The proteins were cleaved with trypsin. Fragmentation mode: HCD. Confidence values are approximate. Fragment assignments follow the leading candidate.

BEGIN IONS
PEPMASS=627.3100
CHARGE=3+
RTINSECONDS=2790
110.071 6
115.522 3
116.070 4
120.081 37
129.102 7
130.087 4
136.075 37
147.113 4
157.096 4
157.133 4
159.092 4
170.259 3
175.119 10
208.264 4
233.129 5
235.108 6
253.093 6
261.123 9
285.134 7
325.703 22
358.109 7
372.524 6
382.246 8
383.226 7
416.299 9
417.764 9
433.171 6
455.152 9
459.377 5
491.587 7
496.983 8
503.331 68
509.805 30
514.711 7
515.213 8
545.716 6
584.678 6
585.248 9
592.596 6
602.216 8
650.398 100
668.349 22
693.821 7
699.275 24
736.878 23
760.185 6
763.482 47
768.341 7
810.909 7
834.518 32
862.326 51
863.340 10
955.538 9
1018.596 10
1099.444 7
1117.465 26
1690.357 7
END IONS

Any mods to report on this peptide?
No reportable modification.

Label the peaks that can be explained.
110.071 (imm. H), 120.081 (imm. F), 136.075 (imm. Y), 175.119 (y1), 233.129 (a2), 235.108 (internal FS), 253.093 (internal HD), 261.123 (b2), 285.134 (internal FH), 325.703 (y5 2+), 382.246 (y6 2+), 416.299 (y3), 417.764 (y7 2+), 455.152 (internal HDSD), 491.587 (y13 3+), 503.331 (y4), 509.805 (y9 2+), 514.711 (b9-H2O 2+), 515.213 (b9-H2O 2+ isotope), 650.398 (y5), 668.349 (y12 2+), 699.275 (internal PFHDSD), 736.878 (y13 2+), 763.482 (y6), 834.518 (y7), 862.326 (b7), 1018.596 (y9), 1099.444 (b10-H2O), 1117.465 (b10)

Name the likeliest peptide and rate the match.
YPFHDSDPSALFSKIR (0.90)